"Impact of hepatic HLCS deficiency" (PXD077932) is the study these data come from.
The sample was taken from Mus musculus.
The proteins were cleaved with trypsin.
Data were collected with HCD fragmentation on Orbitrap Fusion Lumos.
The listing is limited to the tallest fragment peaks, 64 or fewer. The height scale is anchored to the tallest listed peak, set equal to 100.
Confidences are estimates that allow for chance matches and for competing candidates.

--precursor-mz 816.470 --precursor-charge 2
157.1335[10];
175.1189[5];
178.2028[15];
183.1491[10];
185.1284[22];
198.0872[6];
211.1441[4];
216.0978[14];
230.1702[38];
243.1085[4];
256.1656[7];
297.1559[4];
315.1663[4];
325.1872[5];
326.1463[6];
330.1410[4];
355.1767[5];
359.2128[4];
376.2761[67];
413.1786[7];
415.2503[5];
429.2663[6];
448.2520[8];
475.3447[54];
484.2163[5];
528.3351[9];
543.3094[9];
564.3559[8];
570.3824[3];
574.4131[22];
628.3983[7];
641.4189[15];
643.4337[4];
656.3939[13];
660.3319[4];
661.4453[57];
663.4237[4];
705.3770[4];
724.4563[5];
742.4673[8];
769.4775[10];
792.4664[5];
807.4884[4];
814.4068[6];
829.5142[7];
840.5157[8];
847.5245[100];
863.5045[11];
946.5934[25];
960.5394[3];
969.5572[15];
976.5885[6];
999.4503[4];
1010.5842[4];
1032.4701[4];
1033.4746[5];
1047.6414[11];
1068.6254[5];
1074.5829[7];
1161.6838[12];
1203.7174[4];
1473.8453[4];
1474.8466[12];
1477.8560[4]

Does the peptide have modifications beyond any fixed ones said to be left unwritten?
Yes, it has a TMT 6/10/11-plex tag on K13.

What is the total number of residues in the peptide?
Its length is 13 residues.

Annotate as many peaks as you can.
376.2761 y(1), 475.3447 y(2), 574.4131 y(3), 661.4453 y(4), 847.5245 y(5), 946.5934 y(6), 1047.6414 y(7), 1161.6838 y(8), 185.1284 b(2), 256.1656 b(3), 643.4337 y(4)-H2O, 829.5142 y(5)-H2O, 325.1872 b(4)-H2O, 157.1335 a(2), 198.0872 int(SQ-H2O), 216.0978 int(SQ), 243.1085 int(QN), 297.1559 int(NTV-H2O), 315.1663 int(NTV), 330.1410 int(SQN), 230.1702 whole tag

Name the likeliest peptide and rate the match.
IAASQNTVWSVVK[TMT6plex]
Probability: 0.99

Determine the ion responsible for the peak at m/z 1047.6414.
m/z 1047.6414 represents y(7), namely the last 7 residues (TVWSVVK), charge 1+.

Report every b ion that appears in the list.
b2 and b3.

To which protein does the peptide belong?
Mitochondrial ornithine transporter 1 (Slc25a15, Q9WVD5), residues 146 to 158.